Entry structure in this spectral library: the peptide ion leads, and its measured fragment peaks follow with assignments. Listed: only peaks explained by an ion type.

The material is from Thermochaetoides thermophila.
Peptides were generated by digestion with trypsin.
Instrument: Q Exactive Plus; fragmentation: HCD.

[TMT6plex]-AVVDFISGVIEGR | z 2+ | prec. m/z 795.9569
120.08	10	imm(F)
158.09	6	y1-NH3
175.12	23	y1
230.17	55	cleaved tag
232.14	53	y2
243.13	6	internal-IE
273.21	21	a1
301.21	54	b1
344.15	5	y3-NH3
361.18	7	y3
372.28	16	a2
400.27	55	b2
457.24	5	y4-NH3
474.27	6	y4
499.34	24	b3
614.37	87	b4
630.36	12	y6
717.39	23	y7
761.44	36	b5
786.95	16	precursor-H2O++
830.47	20	y8
874.52	25	b6
961.55	13	b7
977.54	100	y9
1000.56	8	b8-H2O
1018.57	32	b8
1089.65	7	a9
1092.56	49	y10
1117.64	23	b9
1191.63	61	y11
1230.73	9	b10
1290.70	45	y12
1359.77	19	b11
1416.78	6	b12
ID confidence: 99%

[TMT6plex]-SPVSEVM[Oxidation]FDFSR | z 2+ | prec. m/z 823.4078
120.08	2	imm(F)
175.12	4	y1
230.17	13	cleaved tag
245.12	2	y2-NH3
289.21	5	a1
317.20	14	b1
409.22	12	y3
485.33	2	a3
513.32	2	b3
600.35	2	b4
671.31	1	y5
701.40	1	a5
729.40	7	b5
754.35	2	y6-CH4SO
791.41	100	precursor-CH4SO++
800.47	7	a6
814.40	4	precursor-H2O++
828.47	5	b6
853.42	2	y7-CH4SO
911.50	2	b7-CH4SO
975.50	2	b7
982.46	1	y8-CH4SO
1058.57	1	b8-CH4SO
1069.49	3	y9-CH4SO
1133.49	1	y9
1168.56	1	y10-CH4SO
1173.60	7	b9-CH4SO
1237.58	2	b9
1265.61	15	y11-CH4SO
1329.61	4	y11
ID confidence: 99%

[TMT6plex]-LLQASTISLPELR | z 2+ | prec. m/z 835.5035
175.12	37	y1
227.10	10	internal-PE
230.17	100	cleaved tag
288.20	43	y2
315.26	30	a1
343.25	54	b1
456.34	22	b2
497.27	21	y4-NH3
514.30	18	y4
584.39	32	b3
655.43	19	b4
714.41	9	y6
742.46	10	b5
825.51	8	b6-H2O
826.50	22	precursor-H2O++
827.00	27	precursor-NH3++
843.51	12	b6
956.59	15	b7
1015.58	28	y9
1025.61	10	b8-H2O
1043.63	24	b8
1086.62	29	y10
1138.70	26	b9-H2O
1156.71	11	b9
1214.67	40	y11
1327.76	56	y12
1382.82	9	b11
ID confidence: 99%

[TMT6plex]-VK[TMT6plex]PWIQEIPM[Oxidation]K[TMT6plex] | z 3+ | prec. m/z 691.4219
159.09	3	imm(W)
230.17	16	cleaved tag
278.69	4	y3-CH4SO++
310.68	10	y3++
329.24	4	b1
343.75	5	b2++
376.27	16	y1
485.32	12	b4++
541.86	15	b5++
556.36	43	y3-CH4SO
605.89	23	b6++
620.36	30	y3
669.45	5	y4-CH4SO
670.09	39	precursor-CH4SO+++
670.41	100	b7++
686.49	7	b2
726.95	26	b8++
733.45	4	y4
798.49	3	y5-CH4SO
969.62	3	b4
1082.71	4	b5
1339.81	6	b7
ID confidence: 99%